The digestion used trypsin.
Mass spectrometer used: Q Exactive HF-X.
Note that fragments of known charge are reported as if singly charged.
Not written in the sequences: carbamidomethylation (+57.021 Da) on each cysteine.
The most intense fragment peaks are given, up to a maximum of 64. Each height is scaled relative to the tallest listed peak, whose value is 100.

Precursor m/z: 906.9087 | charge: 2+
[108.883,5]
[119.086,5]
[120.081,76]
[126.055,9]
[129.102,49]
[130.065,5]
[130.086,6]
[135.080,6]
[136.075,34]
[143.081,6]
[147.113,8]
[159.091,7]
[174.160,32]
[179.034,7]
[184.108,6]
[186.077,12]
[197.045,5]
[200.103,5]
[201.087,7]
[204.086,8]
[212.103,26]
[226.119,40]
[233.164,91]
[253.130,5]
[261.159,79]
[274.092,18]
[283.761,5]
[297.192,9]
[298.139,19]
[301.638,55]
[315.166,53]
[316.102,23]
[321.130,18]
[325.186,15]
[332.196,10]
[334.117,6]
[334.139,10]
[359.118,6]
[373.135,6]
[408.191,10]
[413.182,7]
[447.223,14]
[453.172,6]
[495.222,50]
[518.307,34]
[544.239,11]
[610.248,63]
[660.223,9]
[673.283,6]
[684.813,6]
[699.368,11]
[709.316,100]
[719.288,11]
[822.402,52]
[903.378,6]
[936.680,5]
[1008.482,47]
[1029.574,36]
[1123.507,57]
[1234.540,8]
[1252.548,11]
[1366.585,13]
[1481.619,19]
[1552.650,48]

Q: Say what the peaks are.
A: 147.113 y1 | 408.191 y3 | 495.222 y4 | 610.248 y5 | 709.316 y6 | 822.402 y7 | 1008.482 y8 | 1123.507 y9 | 1252.548 y10 | 1366.585 y11 | 1481.619 y12 | 1552.650 y13 | 261.159 b2 | 332.196 b3 | 447.223 b4 | 129.102 y1-H2O | 130.086 y1-NH3 | 1234.540 y10-H2O | 544.239 b5-NH3 | 673.283 b6-NH3 | 233.164 a2 | 334.139 int(FAD) | 359.118 int(DNE) | 120.081 imm F | 159.091 imm W

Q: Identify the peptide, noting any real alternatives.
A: LFADNEDWIVDSCTK 99%

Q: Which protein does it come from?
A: Thrombospondin-2 (thbs2.S, A0A974HHB2), residues 330 to 344.

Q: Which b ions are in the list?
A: b2, b3 and b4.